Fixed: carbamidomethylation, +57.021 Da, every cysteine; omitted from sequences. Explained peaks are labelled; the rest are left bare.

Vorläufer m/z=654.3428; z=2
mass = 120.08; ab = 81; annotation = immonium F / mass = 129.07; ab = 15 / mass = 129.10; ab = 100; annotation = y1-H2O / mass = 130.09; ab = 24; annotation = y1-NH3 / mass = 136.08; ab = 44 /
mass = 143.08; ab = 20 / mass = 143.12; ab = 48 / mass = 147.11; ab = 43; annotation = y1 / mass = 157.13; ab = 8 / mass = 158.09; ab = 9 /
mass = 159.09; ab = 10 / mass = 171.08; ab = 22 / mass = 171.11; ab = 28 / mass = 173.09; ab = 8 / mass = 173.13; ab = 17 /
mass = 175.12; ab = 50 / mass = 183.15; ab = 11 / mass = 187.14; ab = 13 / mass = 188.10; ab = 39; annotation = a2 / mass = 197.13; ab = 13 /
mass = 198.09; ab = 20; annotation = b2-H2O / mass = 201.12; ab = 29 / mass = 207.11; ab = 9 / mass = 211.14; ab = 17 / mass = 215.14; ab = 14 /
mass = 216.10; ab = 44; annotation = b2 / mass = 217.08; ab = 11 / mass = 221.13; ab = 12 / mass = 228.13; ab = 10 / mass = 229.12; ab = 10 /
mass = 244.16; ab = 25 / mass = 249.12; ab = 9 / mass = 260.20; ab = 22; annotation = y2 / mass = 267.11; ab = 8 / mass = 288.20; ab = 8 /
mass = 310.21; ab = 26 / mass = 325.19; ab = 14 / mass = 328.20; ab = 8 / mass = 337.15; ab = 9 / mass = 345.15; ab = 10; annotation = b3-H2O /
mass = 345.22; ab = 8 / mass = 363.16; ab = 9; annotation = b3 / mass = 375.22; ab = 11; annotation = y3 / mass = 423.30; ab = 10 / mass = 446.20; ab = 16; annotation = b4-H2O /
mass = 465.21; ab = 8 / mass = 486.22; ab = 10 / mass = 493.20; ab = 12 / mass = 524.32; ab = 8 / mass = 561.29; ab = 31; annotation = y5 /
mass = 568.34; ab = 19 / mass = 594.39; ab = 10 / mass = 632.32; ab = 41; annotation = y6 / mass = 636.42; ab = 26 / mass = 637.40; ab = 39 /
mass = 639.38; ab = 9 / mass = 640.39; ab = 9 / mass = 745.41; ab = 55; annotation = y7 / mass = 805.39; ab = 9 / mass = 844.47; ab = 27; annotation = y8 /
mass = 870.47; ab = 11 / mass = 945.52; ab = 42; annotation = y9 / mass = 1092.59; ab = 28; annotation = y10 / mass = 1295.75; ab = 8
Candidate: NTFTVLAGEDLK (prob. 99%)
PTMs: none | Precursor mass error: -4.5 ppm | Source protein: Titin (Ttn, A2ASS6) | Measured neutral mass: 1306.671 Da | Cleavage: one end was not made by the enzyme

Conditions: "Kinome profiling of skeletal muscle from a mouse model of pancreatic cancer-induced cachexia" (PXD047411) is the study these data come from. Sample origin: Mus musculus. Proteins were subjected to digestion with trypsin. MS instrument: Q Exactive HF | fragmentation: HCD.